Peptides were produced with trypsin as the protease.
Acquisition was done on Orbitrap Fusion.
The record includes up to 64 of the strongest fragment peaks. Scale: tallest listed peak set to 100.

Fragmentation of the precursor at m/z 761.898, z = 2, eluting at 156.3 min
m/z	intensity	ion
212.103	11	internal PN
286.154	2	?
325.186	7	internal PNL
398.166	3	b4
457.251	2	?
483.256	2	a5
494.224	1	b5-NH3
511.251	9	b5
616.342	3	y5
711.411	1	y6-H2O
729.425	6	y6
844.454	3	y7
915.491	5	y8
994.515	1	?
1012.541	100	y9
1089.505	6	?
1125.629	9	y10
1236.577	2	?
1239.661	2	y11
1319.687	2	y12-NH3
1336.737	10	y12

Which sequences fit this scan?
ADPNLPADIAEQLR 99%

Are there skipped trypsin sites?
None present.

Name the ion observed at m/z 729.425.
That peak, m/z 729.425, is y6: the last 6 residues (IAEQLR), charge 1+.

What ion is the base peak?
What appears at m/z 1012.541 is y9, namely the last 9 residues (PADIAEQLR), charge 1+.